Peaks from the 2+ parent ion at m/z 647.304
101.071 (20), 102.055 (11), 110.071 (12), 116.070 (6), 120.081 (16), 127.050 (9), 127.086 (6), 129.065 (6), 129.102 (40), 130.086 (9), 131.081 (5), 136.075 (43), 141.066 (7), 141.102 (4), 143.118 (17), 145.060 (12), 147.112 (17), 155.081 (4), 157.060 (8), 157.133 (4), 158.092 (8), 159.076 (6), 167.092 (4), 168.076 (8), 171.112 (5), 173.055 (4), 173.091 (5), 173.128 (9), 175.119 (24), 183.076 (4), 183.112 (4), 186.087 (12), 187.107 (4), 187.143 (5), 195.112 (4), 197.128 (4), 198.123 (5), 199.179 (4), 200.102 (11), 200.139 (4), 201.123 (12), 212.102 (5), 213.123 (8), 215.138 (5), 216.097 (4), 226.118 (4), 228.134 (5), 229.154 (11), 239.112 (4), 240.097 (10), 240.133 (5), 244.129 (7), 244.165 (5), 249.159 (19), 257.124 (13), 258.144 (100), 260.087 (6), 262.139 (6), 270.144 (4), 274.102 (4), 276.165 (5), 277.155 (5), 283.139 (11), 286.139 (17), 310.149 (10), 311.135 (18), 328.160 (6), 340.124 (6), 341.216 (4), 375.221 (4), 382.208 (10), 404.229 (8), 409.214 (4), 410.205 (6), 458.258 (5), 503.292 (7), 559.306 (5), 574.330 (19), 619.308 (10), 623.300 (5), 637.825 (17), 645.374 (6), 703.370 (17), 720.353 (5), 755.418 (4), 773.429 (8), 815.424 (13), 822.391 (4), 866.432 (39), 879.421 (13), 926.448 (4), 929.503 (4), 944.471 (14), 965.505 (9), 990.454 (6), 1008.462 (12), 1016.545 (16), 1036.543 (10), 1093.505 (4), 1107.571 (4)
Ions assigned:
- 147.112: y1
- 262.139: y2
- 375.221: y3
- 623.300: y5
- 879.421: y8
- 1008.462: y9
- 173.055: b1
- 286.139: b2
- 129.102: y1-H2O
- 130.086: y1-NH3
- 244.129: y2-H2O
- 458.258: y4-CH4SO
- 559.306: y5-CH4SO
- 815.424: y8-CH4SO
- 944.471: y9-CH4SO
- 990.454: y9-H2O
- 145.060: a1
- 258.144: a2
- 257.124: int GAQ
- 101.071: imm. Q
- 102.055: imm. E
Putative IDs:
* [Carbamidomethyl]-DLEGAQTM[Oxidation]IDK [45%]
* D[Carbamidomethyl]LEGAQTM[Oxidation]IDK [30%]
* something else [25%]
Neutral mass: 1292.593 Da

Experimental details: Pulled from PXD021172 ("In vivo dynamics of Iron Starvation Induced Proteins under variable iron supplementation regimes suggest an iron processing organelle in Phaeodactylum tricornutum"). Derived from Phaeodactylum tricornutum. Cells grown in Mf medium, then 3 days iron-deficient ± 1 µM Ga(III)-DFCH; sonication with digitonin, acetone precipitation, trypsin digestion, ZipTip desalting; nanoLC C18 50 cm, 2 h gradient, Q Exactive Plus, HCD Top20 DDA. Conditions of this sample: material: cells. The peptides result from digestion with trypsin. The instrument was Q Exactive Plus.